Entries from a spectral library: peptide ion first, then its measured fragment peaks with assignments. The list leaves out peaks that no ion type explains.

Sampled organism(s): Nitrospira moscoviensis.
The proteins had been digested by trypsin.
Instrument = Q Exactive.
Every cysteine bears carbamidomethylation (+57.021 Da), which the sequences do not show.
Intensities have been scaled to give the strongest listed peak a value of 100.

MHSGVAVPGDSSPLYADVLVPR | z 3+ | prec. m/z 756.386
175.118   54 y1
183.149   59 int PL-CO
211.143   35 int PL
225.096   16 int HS
255.144   26 y2-NH3
269.105   26 b2
270.108   61 int PGD
272.170   63 y2
371.239   33 y3
484.319   18 y4
512.228   23 b5
583.264   51 b6
583.389   57 y5
682.328   100 b7
698.418   40 y6
769.454   63 y7
932.510   76 y8
1045.605   19 y9
1142.652   66 y10
Match probability: 99%

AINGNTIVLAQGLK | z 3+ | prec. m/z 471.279
129.102   56 y1-H2O
130.086   20 y1-NH3
147.112   48 y1
157.133   100 a2
185.128   32 b2
257.123   17 int AQG
299.170   18 b3
317.217   37 y3
516.312   46 y5
553.266   11 b6-H2O
554.254   12 b6-NH3
571.286   12 b6
629.395   58 y6
728.460   72 y7
Match probability: 99%

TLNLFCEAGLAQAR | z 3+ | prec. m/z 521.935
120.080   72 F immonium
133.042   22 C(cam) immonium
143.117   23 int GL-CO
158.092   13 y1-NH3
171.112   13 int GL
175.119   37 y1
187.143   70 a2
197.128   11 b2-H2O
200.102   11 int AQ
200.138   17 int LN-CO
215.139   30 b2
228.133   21 int LN
246.155   14 y2
290.078   12 int CE
329.180   28 b3
374.214   27 y3
375.203   11 int NLF
442.267   14 b4
445.250   80 y4
558.333   17 y5
615.354   100 y6
686.389   42 y7
815.432   13 y8
Match probability: 99%

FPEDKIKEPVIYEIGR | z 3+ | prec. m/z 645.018
136.075   91 Y immonium
175.119   77 y1
232.137   18 y2
245.125   23 b2
345.220   36 y3
374.169   18 b3
474.269   30 y4
583.312   21 b10-H2O^2
637.325   100 y5
750.412   68 y6
946.530   39 y8
Match probability: 99%

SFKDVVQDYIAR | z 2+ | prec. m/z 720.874
120.081   30 F immonium
175.118   74 y1
207.111   95 a2
244.129   26 int KD
478.225   65 b4
522.299   54 y4
603.825   41 y10^2
765.384   50 y6
864.440   100 y7
963.507   52 y8
1078.523   98 y9
Match probability: 99%